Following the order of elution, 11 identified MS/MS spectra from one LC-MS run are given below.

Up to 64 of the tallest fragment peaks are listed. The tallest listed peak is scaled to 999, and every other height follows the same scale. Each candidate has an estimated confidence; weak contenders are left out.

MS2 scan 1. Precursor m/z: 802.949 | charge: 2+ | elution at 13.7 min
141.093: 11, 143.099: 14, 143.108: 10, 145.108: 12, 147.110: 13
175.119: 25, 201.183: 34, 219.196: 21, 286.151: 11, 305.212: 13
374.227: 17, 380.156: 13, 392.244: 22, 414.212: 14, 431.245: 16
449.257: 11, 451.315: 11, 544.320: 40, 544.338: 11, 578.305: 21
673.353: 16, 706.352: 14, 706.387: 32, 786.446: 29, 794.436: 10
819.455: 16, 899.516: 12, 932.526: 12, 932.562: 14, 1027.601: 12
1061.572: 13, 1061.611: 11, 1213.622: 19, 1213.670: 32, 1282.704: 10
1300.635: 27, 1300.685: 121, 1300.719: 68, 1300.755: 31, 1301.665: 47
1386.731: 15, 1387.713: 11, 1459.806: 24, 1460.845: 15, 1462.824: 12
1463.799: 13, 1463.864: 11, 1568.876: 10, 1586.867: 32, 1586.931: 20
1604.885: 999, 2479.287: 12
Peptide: (+304.21)-SGEQIIEIQQR (confidence 90%)
Matched peaks:
mz,ion
175.12,y(1)
544.32,y(4)
673.35,y(5)
786.45,y(6)
899.52,y(7)
1027.60,y(8)
1213.67,y(10)
392.24,b(1)
449.26,b(2)
578.31,b(3)
819.46,b(5)
932.53,b(6)
1061.57,b(7)
286.15,y(2)-NH3
414.21,y(3)-NH3
794.44,precursor-NH3(2+)
1604.89,precursor
305.21,cleaved tag

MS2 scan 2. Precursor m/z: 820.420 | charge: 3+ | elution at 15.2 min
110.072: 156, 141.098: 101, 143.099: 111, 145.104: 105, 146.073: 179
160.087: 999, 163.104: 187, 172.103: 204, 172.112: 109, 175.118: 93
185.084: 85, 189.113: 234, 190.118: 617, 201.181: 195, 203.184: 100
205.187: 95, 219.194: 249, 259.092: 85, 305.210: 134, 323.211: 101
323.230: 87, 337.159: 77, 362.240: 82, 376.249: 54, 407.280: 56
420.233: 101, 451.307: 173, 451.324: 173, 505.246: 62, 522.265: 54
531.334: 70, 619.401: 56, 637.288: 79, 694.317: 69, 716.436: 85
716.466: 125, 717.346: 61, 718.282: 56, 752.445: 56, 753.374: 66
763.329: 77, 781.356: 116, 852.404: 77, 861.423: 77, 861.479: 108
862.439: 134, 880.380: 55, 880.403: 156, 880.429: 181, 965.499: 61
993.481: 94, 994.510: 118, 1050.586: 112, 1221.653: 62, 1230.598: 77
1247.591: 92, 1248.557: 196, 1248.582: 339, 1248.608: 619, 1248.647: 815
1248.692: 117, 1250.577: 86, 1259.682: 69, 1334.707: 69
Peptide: (+304.21)-GC(+57.02)DGSVLLDSTPSNTAEK(+304.21) (confidence 90%)
Matched peaks:
mz,ion
451.32,y(1)
752.45,y(4)
1050.59,y(7)
362.24,b(1)
522.27,b(2)
637.29,b(3)
694.32,b(4)
781.36,b(5)
880.40,b(6)
993.48,b(7)
763.33,b(5)-H2O
965.50,a(7)

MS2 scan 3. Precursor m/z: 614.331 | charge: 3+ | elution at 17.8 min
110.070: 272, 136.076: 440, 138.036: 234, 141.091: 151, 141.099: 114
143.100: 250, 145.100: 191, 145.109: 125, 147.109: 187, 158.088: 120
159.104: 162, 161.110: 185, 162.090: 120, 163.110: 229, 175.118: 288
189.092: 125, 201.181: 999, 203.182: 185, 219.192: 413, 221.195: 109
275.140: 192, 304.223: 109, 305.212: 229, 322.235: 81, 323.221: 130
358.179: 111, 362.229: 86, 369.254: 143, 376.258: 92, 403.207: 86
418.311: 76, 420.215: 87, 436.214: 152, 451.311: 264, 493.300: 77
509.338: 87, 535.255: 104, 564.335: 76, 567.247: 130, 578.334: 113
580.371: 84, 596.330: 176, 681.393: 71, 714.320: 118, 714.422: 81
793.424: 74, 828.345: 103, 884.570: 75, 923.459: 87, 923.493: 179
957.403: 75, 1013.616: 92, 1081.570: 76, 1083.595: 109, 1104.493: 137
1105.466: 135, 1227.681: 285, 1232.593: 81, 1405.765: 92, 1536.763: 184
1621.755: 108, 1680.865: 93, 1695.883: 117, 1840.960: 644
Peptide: (+304.21)-K(+304.21)FENFMSSSR (confidence 90%)
Matched peaks:
mz,ion
175.12,y(1)
436.21,y(4)
567.25,y(5)
714.32,y(6)
828.35,y(7)
957.40,y(8)
1104.49,y(9)
369.25,b(1)(2+)
884.57,b(2)
1013.62,b(3)
564.34,b(4)(2+)
1405.77,b(6)
158.09,y(1)-NH3
1840.96,precursor
305.21,cleaved tag

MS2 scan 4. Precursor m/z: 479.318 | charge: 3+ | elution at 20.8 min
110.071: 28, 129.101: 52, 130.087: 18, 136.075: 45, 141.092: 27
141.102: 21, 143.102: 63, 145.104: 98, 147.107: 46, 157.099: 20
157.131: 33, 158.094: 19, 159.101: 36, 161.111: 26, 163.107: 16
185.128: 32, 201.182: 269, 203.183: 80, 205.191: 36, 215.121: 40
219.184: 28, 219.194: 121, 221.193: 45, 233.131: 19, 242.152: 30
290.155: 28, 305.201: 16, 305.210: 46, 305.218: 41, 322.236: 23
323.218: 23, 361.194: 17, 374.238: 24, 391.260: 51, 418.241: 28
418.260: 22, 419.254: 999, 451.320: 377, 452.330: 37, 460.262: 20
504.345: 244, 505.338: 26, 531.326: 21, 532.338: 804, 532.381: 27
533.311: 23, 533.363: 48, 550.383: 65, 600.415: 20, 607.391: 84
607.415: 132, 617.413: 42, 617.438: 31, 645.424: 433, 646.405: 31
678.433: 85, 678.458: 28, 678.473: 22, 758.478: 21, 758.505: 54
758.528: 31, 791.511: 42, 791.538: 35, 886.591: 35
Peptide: (+304.21)-NLILAGVK(+304.21) (confidence 99%)
Matched peaks:
mz,ion
451.32,y(1)
550.38,y(2)
607.42,y(3)
678.43,y(4)
791.54,y(5)
419.25,b(1)
532.34,b(2)
645.42,b(3)
758.51,b(4)
533.36,y(2)-NH3
391.26,a(1)
504.35,a(2)
617.44,a(3)
157.13,LA-CO internal
185.13,LA internal
305.21,cleaved tag

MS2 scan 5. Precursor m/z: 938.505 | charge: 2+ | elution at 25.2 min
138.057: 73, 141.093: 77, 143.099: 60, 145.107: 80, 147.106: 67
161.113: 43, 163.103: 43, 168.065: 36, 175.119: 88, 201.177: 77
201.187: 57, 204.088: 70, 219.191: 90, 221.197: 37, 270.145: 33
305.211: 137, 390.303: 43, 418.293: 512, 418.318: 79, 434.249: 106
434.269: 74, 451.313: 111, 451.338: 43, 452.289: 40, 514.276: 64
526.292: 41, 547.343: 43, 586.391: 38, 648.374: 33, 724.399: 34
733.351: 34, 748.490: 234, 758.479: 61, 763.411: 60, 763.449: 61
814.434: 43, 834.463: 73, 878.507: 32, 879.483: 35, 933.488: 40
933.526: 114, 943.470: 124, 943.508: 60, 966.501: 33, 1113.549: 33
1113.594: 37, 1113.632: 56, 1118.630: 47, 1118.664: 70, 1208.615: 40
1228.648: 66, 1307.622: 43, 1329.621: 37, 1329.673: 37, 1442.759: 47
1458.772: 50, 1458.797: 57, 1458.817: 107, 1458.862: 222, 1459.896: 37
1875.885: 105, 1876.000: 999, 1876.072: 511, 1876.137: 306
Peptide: (+304.21)-EITDAVPISEVAGDR (confidence 90%)
Matched peaks:
mz,ion
175.12,y(1)
733.35,y(7)
943.47,y(9)
1113.59,y(11)
1329.67,y(13)
1442.76,y(14)
434.25,b(1)
547.34,b(2)
648.37,b(3)
763.41,b(4)
834.46,b(5)
933.53,b(6)
1458.80,b(11)
1876.00,precursor
305.21,cleaved tag

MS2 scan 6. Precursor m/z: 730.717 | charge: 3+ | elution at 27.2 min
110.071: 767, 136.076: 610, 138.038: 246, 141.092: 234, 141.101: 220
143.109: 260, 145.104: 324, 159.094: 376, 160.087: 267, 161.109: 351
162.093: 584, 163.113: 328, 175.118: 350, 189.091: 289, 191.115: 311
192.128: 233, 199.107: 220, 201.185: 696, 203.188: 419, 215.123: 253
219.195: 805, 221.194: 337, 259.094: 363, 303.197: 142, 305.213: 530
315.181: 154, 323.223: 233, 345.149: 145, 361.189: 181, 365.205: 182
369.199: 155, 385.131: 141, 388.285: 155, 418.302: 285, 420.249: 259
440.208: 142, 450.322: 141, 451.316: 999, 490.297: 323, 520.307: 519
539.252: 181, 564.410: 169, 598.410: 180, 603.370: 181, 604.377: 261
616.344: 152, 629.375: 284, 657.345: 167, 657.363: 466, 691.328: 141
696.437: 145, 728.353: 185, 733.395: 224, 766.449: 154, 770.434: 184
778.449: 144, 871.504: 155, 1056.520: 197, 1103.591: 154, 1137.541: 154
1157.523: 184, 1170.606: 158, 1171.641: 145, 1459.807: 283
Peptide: (+304.21)-TNHIMWTMGTDFK(+304.21) (confidence 90%)
Matched peaks:
mz,ion
451.32,y(1)
1103.59,y(7)
520.31,b(2)
657.36,b(3)
770.43,b(4)
1170.61,b(7)-H2O
629.38,a(3)
110.07,immonium H
159.09,immonium W
305.21,cleaved tag

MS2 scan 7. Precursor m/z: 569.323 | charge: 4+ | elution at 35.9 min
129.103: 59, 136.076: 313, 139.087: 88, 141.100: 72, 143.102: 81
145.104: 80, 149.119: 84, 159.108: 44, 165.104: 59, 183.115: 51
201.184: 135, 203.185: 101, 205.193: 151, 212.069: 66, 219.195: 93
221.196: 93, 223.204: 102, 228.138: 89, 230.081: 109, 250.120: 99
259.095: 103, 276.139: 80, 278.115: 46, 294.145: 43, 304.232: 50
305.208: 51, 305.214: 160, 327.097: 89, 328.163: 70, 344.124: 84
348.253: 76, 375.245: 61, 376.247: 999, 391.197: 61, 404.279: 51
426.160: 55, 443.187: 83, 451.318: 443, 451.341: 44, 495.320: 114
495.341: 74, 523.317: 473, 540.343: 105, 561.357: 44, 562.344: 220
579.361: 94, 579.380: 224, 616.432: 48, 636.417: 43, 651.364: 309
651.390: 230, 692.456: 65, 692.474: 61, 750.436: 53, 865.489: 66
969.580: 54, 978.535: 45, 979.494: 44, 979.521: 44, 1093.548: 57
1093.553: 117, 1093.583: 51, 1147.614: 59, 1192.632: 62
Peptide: (+304.21)-AFQVDNNVINYLQK(+304.21) (confidence 99%)
Matched peaks:
mz,ion
451.32,y(1)
579.38,y(2)
692.46,y(3)
969.58,y(5)
376.25,b(1)
523.32,b(2)
651.36,b(3)
750.44,b(4)
865.49,b(5)
979.52,b(6)
1093.55,b(7)
1192.63,b(8)
562.34,y(2)-NH3
348.25,a(1)
495.32,a(2)
250.12,NY-CO internal
278.12,NY internal
328.16,NNV internal
391.20,INY internal
443.19,VDNN internal
136.08,immonium Y
305.21,cleaved tag

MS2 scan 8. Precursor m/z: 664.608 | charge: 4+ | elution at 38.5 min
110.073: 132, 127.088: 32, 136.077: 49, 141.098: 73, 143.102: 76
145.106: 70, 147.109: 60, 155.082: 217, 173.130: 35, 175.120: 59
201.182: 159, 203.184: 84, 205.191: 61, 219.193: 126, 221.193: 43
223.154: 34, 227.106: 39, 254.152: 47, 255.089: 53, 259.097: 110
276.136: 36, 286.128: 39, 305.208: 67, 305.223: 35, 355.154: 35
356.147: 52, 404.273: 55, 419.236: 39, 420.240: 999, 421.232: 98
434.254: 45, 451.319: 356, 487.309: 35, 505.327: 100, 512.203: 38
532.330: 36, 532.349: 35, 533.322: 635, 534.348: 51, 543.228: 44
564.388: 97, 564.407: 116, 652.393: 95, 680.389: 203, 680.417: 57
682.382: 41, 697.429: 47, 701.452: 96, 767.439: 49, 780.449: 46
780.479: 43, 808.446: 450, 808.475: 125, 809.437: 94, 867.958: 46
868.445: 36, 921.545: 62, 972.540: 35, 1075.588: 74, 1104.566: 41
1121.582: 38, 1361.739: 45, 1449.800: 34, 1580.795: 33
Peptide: (+304.21)-DIFQIPGMSSTVNMEHIK(+304.21) (confidence 99%)
Matched peaks:
mz,ion
451.32,y(1)
564.41,y(2)
701.45,y(3)
1580.80,y(11)
867.96,y(13)(2+)
420.24,b(1)
533.32,b(2)
680.39,b(3)
808.45,b(4)
921.55,b(5)
1075.59,b(7)
505.33,a(2)
652.39,a(3)
780.45,a(4)
155.08,PG internal
276.14,FQ internal
110.07,immonium H

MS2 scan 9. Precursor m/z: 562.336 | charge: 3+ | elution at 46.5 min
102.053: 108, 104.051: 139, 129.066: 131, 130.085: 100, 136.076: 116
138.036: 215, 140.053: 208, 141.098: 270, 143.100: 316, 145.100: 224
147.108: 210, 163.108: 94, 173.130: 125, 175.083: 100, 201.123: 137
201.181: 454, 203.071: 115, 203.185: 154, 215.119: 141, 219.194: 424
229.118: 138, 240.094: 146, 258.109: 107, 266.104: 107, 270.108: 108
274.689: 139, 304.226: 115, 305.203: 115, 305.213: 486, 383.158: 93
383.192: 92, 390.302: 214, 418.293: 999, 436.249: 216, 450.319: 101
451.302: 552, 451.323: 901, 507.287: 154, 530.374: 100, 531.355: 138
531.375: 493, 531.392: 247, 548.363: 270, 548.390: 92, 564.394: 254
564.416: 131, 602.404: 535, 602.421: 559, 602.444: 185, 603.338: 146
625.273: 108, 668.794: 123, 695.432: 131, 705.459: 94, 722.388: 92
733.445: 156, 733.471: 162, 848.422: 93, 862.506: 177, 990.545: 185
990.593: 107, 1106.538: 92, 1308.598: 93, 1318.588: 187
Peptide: (+304.21)-ILAMEQMLK(+304.21) (confidence 99%)
Matched peaks:
mz,ion
451.32,y(1)
564.39,y(2)
695.43,y(3)
418.29,b(1)
531.38,b(2)
602.42,b(3)
733.47,b(4)
862.51,b(5)
990.55,b(6)
390.30,a(1)
705.46,a(4)
102.05,immonium E
104.05,immonium M

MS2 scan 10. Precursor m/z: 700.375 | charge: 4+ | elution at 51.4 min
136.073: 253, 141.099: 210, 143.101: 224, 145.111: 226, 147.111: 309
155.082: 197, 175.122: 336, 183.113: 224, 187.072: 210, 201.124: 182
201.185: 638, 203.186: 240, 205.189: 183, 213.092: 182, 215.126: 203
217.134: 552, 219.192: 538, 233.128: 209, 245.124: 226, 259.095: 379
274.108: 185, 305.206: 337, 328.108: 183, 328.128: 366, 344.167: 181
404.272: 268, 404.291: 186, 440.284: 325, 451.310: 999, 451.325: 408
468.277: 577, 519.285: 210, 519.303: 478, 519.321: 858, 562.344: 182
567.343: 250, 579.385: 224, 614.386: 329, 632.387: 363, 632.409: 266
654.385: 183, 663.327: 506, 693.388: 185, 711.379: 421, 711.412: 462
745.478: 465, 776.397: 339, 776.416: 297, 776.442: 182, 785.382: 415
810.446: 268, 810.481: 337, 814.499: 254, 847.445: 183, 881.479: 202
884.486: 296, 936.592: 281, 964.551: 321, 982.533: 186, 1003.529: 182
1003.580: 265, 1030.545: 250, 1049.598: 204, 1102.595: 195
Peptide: (+304.21)-YVSGVATALLGSGEFSPDEYK(+304.21) (confidence 90%)
Matched peaks:
mz,ion
451.33,y(1)
614.39,y(2)
468.28,b(1)
567.34,b(2)
654.39,b(3)
711.41,b(4)
810.48,b(5)
982.53,b(7)
693.39,b(4)-H2O
964.55,b(7)-H2O
440.28,a(1)
136.07,immonium Y

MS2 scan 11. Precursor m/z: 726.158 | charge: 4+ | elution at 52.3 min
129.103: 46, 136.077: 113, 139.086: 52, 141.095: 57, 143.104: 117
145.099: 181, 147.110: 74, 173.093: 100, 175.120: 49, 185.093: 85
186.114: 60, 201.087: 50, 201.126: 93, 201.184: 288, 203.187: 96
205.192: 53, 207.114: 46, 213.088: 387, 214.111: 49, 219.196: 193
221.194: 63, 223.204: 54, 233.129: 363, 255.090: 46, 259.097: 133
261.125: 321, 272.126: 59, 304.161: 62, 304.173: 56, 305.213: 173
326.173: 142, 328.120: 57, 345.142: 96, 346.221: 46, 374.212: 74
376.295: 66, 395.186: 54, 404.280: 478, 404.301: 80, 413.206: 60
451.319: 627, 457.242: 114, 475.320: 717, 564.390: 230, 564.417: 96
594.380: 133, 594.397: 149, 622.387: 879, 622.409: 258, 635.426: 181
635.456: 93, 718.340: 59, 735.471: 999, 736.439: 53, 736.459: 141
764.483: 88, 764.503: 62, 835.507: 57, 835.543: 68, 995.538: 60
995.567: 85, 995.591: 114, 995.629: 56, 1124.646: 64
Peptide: (+304.21)-VAFIPYITAGDPDLSTTAEALK(+304.21) (confidence 90%)
Matched peaks:
mz,ion
451.32,y(1)
764.48,y(4)
1124.65,y(8)
404.28,b(1)
475.32,b(2)
622.39,b(3)
735.47,b(4)
995.59,b(6)
594.40,a(3)
145.10,TA-CO internal
173.09,TA internal
185.09,DP-CO internal
201.09,AE internal
213.09,DP internal
233.13,PY-CO internal
261.13,PY internal
272.13,AEA internal
326.17,PDL internal
345.14,TAGD internal
413.21,PDLS internal
136.08,immonium Y
305.21,cleaved tag

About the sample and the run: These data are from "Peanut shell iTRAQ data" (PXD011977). The biological source of the sample is Arachis hypogaea. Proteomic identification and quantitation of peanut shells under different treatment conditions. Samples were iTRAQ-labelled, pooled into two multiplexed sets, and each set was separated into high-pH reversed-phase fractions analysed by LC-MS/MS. Experimental condition: run type: fraction series; material: shell; extract: high-pH reversed-phase peptide fraction; itraq channels: mixed treatment conditions. Protease for the digest: trypsin. Recorded on TripleTOF 5600.